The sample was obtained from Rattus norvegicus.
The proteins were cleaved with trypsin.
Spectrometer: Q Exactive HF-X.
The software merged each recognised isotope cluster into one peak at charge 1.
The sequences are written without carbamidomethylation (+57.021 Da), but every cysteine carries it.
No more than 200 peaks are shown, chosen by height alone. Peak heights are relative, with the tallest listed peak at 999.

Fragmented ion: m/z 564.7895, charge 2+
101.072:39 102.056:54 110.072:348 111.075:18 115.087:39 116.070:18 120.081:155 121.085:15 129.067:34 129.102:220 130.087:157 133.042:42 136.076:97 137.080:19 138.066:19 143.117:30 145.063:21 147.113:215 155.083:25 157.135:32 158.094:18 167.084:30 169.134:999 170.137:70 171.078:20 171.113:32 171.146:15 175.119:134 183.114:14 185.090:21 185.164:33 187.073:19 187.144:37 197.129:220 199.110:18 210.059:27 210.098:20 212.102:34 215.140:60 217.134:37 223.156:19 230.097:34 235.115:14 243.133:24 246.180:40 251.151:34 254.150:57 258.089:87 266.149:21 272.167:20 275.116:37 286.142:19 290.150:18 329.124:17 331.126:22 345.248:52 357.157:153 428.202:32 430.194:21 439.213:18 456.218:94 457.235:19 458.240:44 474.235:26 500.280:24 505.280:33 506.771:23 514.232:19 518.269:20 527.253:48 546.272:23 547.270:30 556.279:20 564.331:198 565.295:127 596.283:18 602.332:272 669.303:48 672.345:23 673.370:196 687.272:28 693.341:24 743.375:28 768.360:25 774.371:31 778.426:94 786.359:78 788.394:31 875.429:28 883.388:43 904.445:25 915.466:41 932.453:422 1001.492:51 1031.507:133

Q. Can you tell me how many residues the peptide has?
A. 11 amino acid residues.

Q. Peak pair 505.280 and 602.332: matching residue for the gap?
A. The spacing of 97.052 matches proline (P), whose residue mass is 97.053.

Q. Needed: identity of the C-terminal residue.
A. K = lysine.

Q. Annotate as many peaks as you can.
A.
m/z 129.10: y1-H2O
m/z 130.09: y1-NH3
m/z 133.04: immonium C(cam)
m/z 147.11: y1
m/z 169.13: a2
m/z 170.14: a2 iso1
m/z 197.13: b2
m/z 230.10: int(PC-CO)
m/z 246.18: y2
m/z 254.15: b3
m/z 258.09: int(PC)
m/z 331.13: int(GSDA)
m/z 345.25: y3
m/z 357.16: int(PCV)
m/z 505.28: y4
m/z 527.25: b6
m/z 556.28: precursor-NH3^2
m/z 602.33: y5
m/z 673.37: y6
m/z 788.39: y7
m/z 875.43: y8
m/z 883.39: b9
m/z 932.45: y9
m/z 1031.51: y10

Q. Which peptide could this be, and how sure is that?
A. PVGSDAPCVVK
Assignment confidence: near certain
Competing matches: -

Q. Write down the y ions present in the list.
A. y1, y2, y3, y4, y5, y6, y7, y8, y9 and y10.

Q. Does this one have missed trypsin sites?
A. No, none.

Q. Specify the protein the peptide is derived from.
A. non-specific serine/threonine protein kinase (Vrk1, A0A8I5XW39), residues 61 to 71 (not unique: other genes encoding it, 1).